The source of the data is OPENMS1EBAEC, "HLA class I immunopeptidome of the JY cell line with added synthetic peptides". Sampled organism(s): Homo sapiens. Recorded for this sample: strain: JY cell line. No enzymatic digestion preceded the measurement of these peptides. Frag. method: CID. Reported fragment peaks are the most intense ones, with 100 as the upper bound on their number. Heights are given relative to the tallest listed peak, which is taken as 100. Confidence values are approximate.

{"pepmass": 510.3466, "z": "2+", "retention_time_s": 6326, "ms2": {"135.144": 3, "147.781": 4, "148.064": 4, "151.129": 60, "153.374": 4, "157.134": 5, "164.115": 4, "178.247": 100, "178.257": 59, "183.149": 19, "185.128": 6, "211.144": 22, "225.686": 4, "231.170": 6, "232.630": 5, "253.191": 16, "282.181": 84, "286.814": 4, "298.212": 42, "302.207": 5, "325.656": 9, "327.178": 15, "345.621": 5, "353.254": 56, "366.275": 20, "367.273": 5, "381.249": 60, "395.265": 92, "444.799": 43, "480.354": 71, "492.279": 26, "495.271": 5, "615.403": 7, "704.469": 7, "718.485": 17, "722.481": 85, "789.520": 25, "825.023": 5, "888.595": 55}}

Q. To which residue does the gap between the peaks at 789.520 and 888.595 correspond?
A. With a residue mass of 99.068, valine (V) matches the gap of 99.075.

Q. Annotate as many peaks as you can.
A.
m/z 231.170: y2 +VI
m/z 302.207: y3 +A
m/z 722.481: y7
m/z 185.128: b2 +AL
m/z 298.212: b3 +I
m/z 395.265: b4 +P
m/z 718.485: b7 +IPL
m/z 789.520: b8 +A
m/z 888.595: b9 +V
m/z 157.134: a2
m/z 367.273: a4
m/z 282.181: internal PLA
m/z 381.249: internal PLAV

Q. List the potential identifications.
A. ALIPIPLAVI
Assignment confidence: almost certain

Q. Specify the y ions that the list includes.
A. y2, y3 and y7.